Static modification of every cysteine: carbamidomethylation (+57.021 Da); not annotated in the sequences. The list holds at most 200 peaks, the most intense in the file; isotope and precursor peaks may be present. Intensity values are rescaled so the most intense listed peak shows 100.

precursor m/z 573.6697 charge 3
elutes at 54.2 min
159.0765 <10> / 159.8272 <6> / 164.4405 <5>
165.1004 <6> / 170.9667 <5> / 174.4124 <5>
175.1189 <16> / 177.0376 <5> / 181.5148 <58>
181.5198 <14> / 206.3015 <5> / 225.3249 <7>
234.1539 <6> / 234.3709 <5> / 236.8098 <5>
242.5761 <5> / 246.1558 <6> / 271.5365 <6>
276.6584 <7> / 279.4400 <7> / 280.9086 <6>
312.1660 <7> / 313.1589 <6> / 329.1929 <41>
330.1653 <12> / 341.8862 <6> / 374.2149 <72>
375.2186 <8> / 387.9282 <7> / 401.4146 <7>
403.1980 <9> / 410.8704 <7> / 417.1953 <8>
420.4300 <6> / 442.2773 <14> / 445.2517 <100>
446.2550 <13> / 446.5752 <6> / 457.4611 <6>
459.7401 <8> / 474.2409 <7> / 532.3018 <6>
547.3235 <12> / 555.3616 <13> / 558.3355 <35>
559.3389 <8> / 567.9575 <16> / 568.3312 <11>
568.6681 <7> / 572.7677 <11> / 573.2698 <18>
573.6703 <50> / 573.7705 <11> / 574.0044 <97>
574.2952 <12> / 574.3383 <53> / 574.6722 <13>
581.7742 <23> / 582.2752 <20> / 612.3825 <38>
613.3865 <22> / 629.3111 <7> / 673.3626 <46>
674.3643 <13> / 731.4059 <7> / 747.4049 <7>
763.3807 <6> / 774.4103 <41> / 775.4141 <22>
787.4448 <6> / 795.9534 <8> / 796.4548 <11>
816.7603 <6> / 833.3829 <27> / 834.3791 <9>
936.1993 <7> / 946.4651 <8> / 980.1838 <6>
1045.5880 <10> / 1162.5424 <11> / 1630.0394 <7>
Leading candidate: KTFGIKGDFLGLLPGR (very likely)
Modified residues: none; Formula: C81H131N21O20; Calculated mass: 1717.9879 Da; Precursor error: -0.4 ppm; Explained intensity: 32%; Bonds covered: 7 of 15; Protein's organism: Chlamydomonas reinhardtii; Observed mass: 1717.987 Da
What each peak is: 165.10 = y3++, 175.12 = y1, 312.17 = y3-NH3, 329.19 = y3, 442.28 = y4, 547.32 = b5, 555.36 = y5, 573.67 = parent+++, 574.00 = parent+++ isotope, 574.34 = parent+++ 2nd isotope, 574.67 = parent+++ 3rd isotope, 612.38 = y6, 613.39 = y6 isotope, 787.44 = y15-NH3++, 795.95 = y15++, 796.45 = y15++ isotope

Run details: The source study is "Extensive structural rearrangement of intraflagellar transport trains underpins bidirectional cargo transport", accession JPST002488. The origin of the sample is Chlamydomonas reinhardtii. Experimental condition: strain: CC-4422 (dhc1b-3, mt+); genotype: dhc1b-3 temperature-sensitive dynein-2 heavy chain mutant; material: cilia; treatment: 34 °C for 10 hours, in situ DSSO cross-linking; medium: Tris-acetate-phosphate (TAP); extract: DSSO cross-linked peptides, size exclusion chromatography fraction; fraction: SEC C4. Enzyme used for proteolysis: trypsin. Acquisition instrument: Orbitrap Eclipse.